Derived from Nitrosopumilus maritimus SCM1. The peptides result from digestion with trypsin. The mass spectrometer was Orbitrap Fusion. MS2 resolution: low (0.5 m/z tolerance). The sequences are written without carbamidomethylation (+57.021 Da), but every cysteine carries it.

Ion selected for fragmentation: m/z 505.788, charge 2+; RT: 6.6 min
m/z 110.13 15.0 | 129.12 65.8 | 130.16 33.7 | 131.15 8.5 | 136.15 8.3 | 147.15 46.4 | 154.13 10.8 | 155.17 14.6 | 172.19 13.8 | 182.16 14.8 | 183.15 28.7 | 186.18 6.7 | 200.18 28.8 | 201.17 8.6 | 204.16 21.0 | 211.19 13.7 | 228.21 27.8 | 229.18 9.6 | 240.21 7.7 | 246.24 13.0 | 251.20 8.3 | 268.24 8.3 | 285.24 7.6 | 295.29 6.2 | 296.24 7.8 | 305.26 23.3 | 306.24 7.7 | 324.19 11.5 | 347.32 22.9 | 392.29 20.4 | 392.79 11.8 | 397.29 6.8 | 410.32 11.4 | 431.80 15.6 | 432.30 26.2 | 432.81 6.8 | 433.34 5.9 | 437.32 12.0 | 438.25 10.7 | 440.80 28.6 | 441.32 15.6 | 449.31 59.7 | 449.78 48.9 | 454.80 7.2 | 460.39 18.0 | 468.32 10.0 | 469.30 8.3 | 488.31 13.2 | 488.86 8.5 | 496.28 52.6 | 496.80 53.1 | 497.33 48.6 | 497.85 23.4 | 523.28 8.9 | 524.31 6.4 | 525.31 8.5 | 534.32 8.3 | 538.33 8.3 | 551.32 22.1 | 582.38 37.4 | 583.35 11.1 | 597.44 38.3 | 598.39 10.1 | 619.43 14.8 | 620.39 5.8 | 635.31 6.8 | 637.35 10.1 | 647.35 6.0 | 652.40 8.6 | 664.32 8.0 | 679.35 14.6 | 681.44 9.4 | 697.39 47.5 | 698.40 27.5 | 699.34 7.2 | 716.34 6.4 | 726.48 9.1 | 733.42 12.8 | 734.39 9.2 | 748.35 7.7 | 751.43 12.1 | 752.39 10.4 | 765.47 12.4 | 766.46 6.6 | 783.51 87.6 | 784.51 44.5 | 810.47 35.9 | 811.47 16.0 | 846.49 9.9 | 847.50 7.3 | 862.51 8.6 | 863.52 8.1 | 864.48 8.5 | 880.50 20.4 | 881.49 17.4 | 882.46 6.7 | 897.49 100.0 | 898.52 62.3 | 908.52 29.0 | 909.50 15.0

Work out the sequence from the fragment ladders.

At charge 2+, a precursor m/z of 505.788 gives a neutral mass of 1009.561 Da.

The y ladder begins at 19.018 (water plus a proton) and is read from the C-terminus:
y1 147.15: +128.13 = K/Q
y2 246.24: +99.09 = V
y3 347.32: +101.08 = T
y4 460.39: +113.07 = L/I
y5 597.44: +137.05 = H
y6 726.48: +129.04 = E
y7 783.51: +57.03 = G
y8 897.49: +113.98 = N
From the last y ion to the whole peptide (MH+): 113.08 = L/I

b ions: N-terminus first, starting mass one proton (1.007):
b2 228.21: +227.20 = a gap consistent with A + R, or K/Q + V, or L/I + N
b3 285.24: +57.03 = G
b5 551.32: +266.08 = a gap consistent with E + H
b6 664.32: +113.00 = L/I
b7 765.47: +101.15 = T
b8 864.48: +99.01 = V
MH+ less water exceeds the last b ion by 128.08, corresponding to K/Q

Answer: the peptide is INGEHLTVK, with calculated mass 1009.556 Da. Note that the steps do not separate L from I or K from Q.

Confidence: very strong
Fragment annotation:
mz,ion
897.49,y8
783.51,y7
129.12,y1-H2O
898.52,y8 isotope
449.31,y8++
496.80,precursor-H2O++
147.15,y1
784.51,y7 isotope
597.44,y5
200.18,a2
228.21,b2
347.32,y3
551.32,b5
880.50,y8-NH3
392.29,y7++
460.39,y4
110.13,imm(H)
211.19,b2-NH3
246.24,y2
765.47,b7
598.39,y5 isotope
846.49,b8-H2O
726.48,y6
864.48,b8
268.24,b3-NH3
534.32,b5-NH3
664.32,b6
748.35,b7-NH3
285.24,b3
397.29,b4-NH3
647.35,b6-NH3